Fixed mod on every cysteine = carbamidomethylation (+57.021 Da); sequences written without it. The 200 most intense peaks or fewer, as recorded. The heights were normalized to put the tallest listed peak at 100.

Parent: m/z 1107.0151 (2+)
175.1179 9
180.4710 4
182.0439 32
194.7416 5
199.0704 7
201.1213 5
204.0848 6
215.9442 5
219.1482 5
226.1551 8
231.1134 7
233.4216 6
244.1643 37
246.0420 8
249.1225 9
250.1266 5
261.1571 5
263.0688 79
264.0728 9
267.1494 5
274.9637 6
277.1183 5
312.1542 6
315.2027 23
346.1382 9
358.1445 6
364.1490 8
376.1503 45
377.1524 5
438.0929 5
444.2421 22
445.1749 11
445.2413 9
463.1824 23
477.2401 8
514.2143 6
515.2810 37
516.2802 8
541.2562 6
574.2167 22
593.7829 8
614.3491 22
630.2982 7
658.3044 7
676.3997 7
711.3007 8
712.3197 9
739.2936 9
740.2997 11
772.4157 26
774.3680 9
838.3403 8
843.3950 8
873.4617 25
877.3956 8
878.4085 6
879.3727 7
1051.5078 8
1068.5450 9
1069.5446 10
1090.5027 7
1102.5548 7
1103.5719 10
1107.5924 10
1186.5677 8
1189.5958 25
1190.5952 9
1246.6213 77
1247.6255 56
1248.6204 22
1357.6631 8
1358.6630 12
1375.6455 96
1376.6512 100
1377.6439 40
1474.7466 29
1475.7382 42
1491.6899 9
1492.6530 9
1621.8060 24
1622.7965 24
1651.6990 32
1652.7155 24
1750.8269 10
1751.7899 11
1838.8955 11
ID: DM[+15.9949]LSEFVEGSTQTGTVAEAPK
Confidence in the match: almost certain, 99%
PTMs: oxidation on M2; Elemental formula: C93H149N23O37S; Bonds covered: 16 of 20; Protein's organism: Mytilus edulis; Observed mass: 2212.016 Da
Peak annotations:
| m/z | ion |
|---|---|
| 1376.6512 | y14 iso1 |
| 1375.6455 | y14 |
| 263.0688 | b2 |
| 1246.6213 | y13 |
| 1247.6255 | y13 iso1 |
| 376.1503 | b3 |
| 1475.7382 | y15 iso1 |
| 1377.6439 | y14 iso2 |
| 244.1643 | y2 |
| 515.2810 | y5 |
| 1474.7466 | y15 |
| 772.4157 | y8 |
| 873.4617 | y9 |
| 1189.5958 | y12 |
| 1622.7965 | y16 iso1 |
| 1621.8060 | y16 |
| 315.2027 | y3 |
| 463.1824 | b4 |
| 1248.6204 | y13 iso2 |
| 614.3491 | y6 |
| 574.2167 | b5-18 |
| 444.2421 | y4 |
| 1358.6630 | y14-18 iso1 |
| 1751.7899 | b17-18 |
| 445.1749 | b4-18 |
| 1750.8269 | y17 |
| 445.2413 | y4 iso1 |
| 264.0728 | b2 iso1 |
| 774.3680 | b7-64 |
| 1190.5952 | y12 iso1 |
| 739.2936 | b6 |
| 249.1225 | int. EF-28 |
| 346.1382 | int. SEF-18 |
| 711.3007 | a6 |
| 226.1551 | y2-18 |
| 516.2802 | y5 iso1 |
| 1357.6631 | y14-18 |
| 364.1490 | int. SEF |
| 199.0704 | b2-64 |
| 1102.5548 | y11 |
| 358.1445 | b3-18 |
| 312.1542 | b3-64 |
| 277.1183 | int. EF |
| 377.1524 | b3 iso1 |
| 201.1213 | int. LS |

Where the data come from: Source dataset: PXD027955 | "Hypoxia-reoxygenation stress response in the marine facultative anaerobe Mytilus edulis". The specimen is from Mytilus edulis. Sample conditions: material: digestive gland mitochondria; extract: phosphoprotein enrichment; treatment: hypoxia-reoxygenation (10 min anoxia, 15 min reoxygenation). Proteins were proteolysed with trypsin. Run on Q Exactive.